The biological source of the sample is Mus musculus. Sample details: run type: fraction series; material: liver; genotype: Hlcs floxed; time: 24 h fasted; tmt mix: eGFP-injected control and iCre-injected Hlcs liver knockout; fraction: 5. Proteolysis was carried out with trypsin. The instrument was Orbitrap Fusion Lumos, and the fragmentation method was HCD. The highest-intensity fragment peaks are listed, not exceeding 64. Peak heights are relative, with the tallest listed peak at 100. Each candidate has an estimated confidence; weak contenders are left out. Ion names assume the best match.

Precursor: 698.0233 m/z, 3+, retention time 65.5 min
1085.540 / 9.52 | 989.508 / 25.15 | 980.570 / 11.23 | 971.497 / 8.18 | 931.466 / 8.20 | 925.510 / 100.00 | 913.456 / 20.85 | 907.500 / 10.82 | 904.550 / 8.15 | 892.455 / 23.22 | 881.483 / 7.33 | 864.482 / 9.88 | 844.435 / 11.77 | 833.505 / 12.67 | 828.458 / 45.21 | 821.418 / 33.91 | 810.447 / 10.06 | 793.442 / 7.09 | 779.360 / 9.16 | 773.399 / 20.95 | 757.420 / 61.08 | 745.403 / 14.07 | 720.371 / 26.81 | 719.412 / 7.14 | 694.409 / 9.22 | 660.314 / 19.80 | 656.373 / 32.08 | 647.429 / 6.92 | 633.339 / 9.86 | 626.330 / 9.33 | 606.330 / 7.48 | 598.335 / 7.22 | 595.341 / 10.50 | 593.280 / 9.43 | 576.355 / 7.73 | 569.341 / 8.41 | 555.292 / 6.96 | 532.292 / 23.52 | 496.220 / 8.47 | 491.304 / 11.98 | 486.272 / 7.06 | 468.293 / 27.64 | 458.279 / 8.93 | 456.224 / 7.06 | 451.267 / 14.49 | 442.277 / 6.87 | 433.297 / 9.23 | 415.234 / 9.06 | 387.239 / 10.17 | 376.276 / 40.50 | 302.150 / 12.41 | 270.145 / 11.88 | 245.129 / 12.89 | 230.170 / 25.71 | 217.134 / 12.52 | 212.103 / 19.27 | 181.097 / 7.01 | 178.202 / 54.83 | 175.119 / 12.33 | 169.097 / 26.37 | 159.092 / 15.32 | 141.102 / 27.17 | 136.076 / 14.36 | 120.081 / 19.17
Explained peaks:
  120.08 imm F
  175.12 y1
  217.13 a2
  245.13 b2
  270.15 int(ATP)
  302.15 int(PFG)
  415.23 int(PFGL)
  456.22 b4
  468.29 y4-CH4SO
  486.27 int(PFGLA)
  532.29 y4
  569.34 y5-CH4SO
  626.33 int(PNPFGL)
  633.34 y5
  656.37 y6-CH4SO
  660.31 b6
  720.37 y6
  745.40 a7
  757.42 y7-CH4SO
  773.40 b7
  821.42 y7
  828.46 y8-CH4SO
  844.44 b8
  892.46 y8
  913.46 b9-H2O
  925.51 y9-CH4SO
  931.47 b9
  971.50 y9-H2O
  989.51 y9
  1085.54 b11-H2O
Putative peptide: FPNPFGLASATPATSTPM(ox)IR (good)
Mods: oxidation on M18 | Molecular formula: C94H146N24O28S | Calculated monoisotopic mass: 2091.0459 Da | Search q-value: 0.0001 | Protein: Dihydropyrimidine dehydrogenase [NADP(+)] (Dpyd, Q8CHR6) | Protein positions: 542-561 | Taxon: Mus musculus | Residues whose order the peaks leave open: F1-P2, N3-P4, F5-G6, A10-T11, P17-I19